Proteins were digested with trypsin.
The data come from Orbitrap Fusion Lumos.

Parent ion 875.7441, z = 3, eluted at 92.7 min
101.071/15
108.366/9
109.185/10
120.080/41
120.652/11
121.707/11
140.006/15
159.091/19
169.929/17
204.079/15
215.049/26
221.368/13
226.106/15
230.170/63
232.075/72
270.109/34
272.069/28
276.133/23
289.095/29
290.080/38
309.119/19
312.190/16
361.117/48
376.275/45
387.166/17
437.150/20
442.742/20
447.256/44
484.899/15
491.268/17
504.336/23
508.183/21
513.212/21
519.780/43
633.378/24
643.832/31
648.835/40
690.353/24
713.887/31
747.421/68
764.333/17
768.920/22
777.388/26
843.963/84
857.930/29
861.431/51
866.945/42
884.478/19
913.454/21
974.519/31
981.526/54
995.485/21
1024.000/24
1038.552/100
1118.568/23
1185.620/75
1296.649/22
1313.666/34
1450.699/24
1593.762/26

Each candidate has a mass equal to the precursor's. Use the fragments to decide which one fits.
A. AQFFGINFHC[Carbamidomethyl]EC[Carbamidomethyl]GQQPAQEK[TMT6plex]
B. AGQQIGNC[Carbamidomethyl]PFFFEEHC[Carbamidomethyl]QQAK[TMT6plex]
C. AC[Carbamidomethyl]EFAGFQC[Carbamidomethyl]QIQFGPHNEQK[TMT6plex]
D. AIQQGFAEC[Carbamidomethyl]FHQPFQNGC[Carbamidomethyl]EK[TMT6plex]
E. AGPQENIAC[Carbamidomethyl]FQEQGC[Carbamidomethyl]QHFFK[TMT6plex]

The answer is C. Match counts for b and y ions: 2 for A, 1 for B, 19 for C, 1 for D and 1 for E.

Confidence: 0.99
Annotation: 101.071 is imm(Q); 120.080 is imm(F); 204.079 is a(2); 230.170 is cleaved tag; 232.075 is b(2); 272.069 is int. C[Carbamidomethyl]E-H2O; 276.133 is int. FQ; 289.095 is int. QC[Carbamidomethyl]; 290.080 is int. C[Carbamidomethyl]E; 361.117 is b(3); 376.275 is y(1); 437.150 is int. C[Carbamidomethyl]EF; 442.742 is y(5)(2+); 491.268 is y(6)(2+); 504.336 is y(2); 508.183 is b(4); 519.780 is y(7)(2+); 633.378 is y(3); 648.835 is y(9)-NH3(2+); 713.887 is y(10)(2+); 747.421 is y(4); 857.930 is y(12)(2+); 884.478 is y(5); 913.454 is y(13)-NH3(2+); 981.526 is y(6); 995.485 is y(14)(2+); 1024.000 is y(15)(2+); 1038.552 is y(7); 1185.620 is y(8); 1296.649 is y(9)-NH3; 1313.666 is y(9)